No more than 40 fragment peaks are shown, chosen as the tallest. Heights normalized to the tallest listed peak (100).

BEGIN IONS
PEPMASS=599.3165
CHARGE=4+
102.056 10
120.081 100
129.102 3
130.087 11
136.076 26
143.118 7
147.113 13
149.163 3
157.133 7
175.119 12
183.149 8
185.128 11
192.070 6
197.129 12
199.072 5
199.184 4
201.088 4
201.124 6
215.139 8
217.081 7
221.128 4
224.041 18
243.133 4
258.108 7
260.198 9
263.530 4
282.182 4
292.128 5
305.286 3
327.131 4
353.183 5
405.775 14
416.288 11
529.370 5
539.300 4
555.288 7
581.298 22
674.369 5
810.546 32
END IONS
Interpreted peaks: 147.113 y1 +K | 260.198 y2 +L | 416.288 y4 +GV | 529.370 y5 +I | 810.546 y8 +PLA | 405.775 y8(2+) | 243.133 b2 +EL | 129.102 y1-H2O | 130.087 y1-NH3 | 353.183 b4-H2O | 102.056 a1 | 215.139 a2 | 157.133 internal-LA-CO | 185.128 internal-LA | 199.072 internal-SE-H2O | 201.088 internal-AE | 217.081 internal-SE | 258.108 internal-GAE | 282.182 internal-PLA | 292.128 internal-YQ | 120.081 imm(F) | 136.076 imm(Y)
Match: ELGAELTSEYQDTFPLAIGVLK (0.90)
Modified residues: none
Bond coverage: 6 of 21
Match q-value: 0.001
From protein: Hypoxanthine-guanine phosphoribosyltransferase (hprT, P37472)
Species: Bacillus subtilis
Measured neutral mass: 2393.237 Da

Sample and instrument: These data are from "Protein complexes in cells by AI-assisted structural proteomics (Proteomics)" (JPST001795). The sample originates from Bacillus subtilis subsp. subtilis str. 168. Sample details: strain: 168. The protease here was trypsin. Run on Q Exactive.